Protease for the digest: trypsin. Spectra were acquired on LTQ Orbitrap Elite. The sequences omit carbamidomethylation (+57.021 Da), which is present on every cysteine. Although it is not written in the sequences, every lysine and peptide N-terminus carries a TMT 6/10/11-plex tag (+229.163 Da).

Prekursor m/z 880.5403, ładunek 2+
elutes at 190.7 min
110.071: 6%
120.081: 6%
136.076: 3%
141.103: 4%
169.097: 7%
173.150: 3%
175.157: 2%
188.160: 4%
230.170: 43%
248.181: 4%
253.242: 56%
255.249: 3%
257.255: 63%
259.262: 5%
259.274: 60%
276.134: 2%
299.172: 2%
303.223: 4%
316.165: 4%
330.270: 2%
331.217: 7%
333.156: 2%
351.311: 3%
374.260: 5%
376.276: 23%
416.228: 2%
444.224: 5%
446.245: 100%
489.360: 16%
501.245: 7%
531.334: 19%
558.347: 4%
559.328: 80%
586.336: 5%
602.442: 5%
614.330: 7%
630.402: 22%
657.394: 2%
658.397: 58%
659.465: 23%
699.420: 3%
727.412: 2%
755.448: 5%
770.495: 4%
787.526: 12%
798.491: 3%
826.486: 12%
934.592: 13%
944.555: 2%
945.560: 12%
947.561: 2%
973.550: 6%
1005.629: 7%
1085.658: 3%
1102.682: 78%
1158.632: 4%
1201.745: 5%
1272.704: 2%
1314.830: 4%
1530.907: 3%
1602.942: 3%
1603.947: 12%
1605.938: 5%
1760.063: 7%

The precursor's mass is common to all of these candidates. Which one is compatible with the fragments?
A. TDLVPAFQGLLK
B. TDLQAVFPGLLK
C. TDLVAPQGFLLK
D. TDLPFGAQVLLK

Best fit: A

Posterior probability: 0.99
Explained peaks: b2 = 446.245, b3 = 559.328, y8 = 1102.682, b4 = 658.397, intact tag = 230.170, y4 = 659.465, y1 = 376.276, a4 = 630.402, a3 = 531.334, y2 = 489.360, y6 = 934.592, b6 = 826.486, a7 = 945.560, y5 = 787.526, b1 = 331.217, y7 = 1005.629, PAFQGL internal = 614.330, PA internal = 169.097, parent = 1760.063, PAFQG internal = 501.245, b7 = 973.550, F immonium = 120.081, y3 = 602.442, y9 = 1201.745, b5 = 755.448, PAFQ internal = 444.224, a1 = 303.223, y10 = 1314.830, y5-NH3 = 770.495, PAF internal = 316.165, b9 = 1158.632, PA-CO internal = 141.103, y8-NH3 = 1085.658, a6 = 798.491, FQG internal = 333.156, FQ internal = 276.134, QGL internal = 299.172